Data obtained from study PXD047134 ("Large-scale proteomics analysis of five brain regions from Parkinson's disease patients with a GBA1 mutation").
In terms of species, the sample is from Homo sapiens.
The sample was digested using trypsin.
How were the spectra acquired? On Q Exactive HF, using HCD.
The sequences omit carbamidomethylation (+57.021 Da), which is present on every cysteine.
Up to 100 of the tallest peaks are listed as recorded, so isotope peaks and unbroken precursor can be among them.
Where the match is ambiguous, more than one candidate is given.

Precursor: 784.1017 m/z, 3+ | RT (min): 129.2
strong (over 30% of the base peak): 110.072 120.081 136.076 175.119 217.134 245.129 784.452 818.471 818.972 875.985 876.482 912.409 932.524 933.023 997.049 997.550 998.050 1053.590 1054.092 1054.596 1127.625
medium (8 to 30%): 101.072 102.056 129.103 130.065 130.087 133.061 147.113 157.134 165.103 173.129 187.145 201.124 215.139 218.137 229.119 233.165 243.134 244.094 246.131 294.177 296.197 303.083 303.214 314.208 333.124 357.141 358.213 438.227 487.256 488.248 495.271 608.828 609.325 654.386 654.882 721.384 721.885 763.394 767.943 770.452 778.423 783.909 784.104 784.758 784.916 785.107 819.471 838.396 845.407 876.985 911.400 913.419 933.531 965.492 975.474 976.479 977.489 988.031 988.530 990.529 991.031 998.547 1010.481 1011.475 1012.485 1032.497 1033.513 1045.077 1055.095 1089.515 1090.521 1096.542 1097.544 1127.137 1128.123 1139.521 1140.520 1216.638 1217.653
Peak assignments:
175.119  y1+ +R
303.214  y2+ +K
770.452  y7+
654.386  y12++
767.943  y14++ +NL
818.471  y15++ +T
875.985  y16++ +D
932.524  y17++ +L
997.049  y18++ +E
1053.590  y19++ +L
1127.137  y20++ +F
245.129  b2+ +PF
358.213  b3+ +L
487.256  b4+ +E
988.031  y18-H2O++
988.530  y18-NH3++
1045.077  y19-NH3++
217.134  a2+
778.423  parent-NH3+++
784.104  parent+++
201.124  internal LD-CO
215.139  internal LE-CO
229.119  internal LD
243.134  internal LE
102.056  E immonium
120.081  F immonium
218.137  a2+ M+1
246.131  b2+ M+1
654.882  y12++ M+1
818.972  y15++ M+1
819.471  y15++ M+2
876.482  y16++ M+1
876.985  y16++ M+2
933.023  y17++ M+1
933.531  y17++ M+2
997.550  y18++ M+1
998.050  y18++ M+2
998.547  y18++ M+3
1054.092  y19++ M+1
1054.596  y19++ M+2
1055.095  y19++ M+3
What it could be:
  PFLELDTNLPANRVPAGLEKR, secure, 99%
PTMs: none | Error: +1.2 ppm | Bond coverage: 11 of 20 | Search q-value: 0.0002 | Measured neutral mass: 2349.283 Da | Residues the ladder does not order: N8-L9, P10-V14, P15-E19